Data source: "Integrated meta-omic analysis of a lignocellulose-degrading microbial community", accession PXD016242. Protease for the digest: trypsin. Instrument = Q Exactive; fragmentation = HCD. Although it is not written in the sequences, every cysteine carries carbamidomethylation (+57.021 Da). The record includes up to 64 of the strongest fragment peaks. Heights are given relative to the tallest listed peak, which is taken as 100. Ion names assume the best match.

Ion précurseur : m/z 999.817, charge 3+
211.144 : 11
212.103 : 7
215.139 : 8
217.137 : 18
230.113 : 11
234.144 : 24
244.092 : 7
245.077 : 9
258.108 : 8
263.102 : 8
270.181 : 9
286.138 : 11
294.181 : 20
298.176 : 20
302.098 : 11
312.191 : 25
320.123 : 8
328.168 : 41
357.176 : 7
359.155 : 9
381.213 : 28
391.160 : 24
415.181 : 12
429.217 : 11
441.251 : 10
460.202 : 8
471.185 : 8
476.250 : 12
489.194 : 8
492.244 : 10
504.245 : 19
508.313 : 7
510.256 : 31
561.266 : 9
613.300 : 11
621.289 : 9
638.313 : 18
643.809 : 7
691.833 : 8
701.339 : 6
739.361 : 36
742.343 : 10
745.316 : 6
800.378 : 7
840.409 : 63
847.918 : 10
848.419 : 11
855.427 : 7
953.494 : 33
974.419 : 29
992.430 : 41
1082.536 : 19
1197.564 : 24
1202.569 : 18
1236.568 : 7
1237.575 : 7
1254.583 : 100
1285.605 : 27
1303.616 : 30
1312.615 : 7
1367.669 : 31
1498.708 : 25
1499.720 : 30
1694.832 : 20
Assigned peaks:
234.144,y2
381.213,y3
510.256,y4
638.313,y5
739.361,y6
840.409,y7
953.494,y8
1082.536,y9
1197.564,y10
1254.583,y11
1367.669,y12
1498.708,y13
1694.832,y15
847.918,y15++
391.160,b4
504.245,b5
561.266,b6
992.430,b10
1202.569,b12
1303.616,b13
492.244,y4-H2O
621.289,y5-NH3
1236.568,y11-H2O
745.316,b8-H2O
974.419,b10-H2O
1285.605,b13-H2O
476.250,a5
211.144,PI internal
212.103,QT-H2O internal
215.139,IT internal
230.113,QT internal
245.077,DE internal
258.108,QE internal
263.102,FD internal
286.138,DLG internal
294.181,TPI-H2O internal
298.176,TPV internal
302.098,GDE internal
312.191,TPI internal
320.123,GFD internal
328.168,PVM internal
359.155,TQE internal
415.181,IGDE internal
429.217,TPVM internal
441.251,PVMI internal
460.202,TTQE internal
508.313,PITPV internal
613.300,PVMIGD internal
848.419,y15++ iso1
1237.575,y11-H2O iso1
1499.720,y13 iso1
Hits:
1. AGFDLGN(deam)SQTPITPVMIGDEITTQEFSK: 60%
2. AGFDLGNSQ(deam)TPITPVMIGDEITTQEFSK: 35%
The site of the modification is ambiguous.
From protein: 8-amino-7-oxononanoate synthase (COPRO5265_1289, B5Y9Z4); Position in protein: 310-337; Organism: Coprothermobacter proteolyticus; Observed mass: 2996.429 Da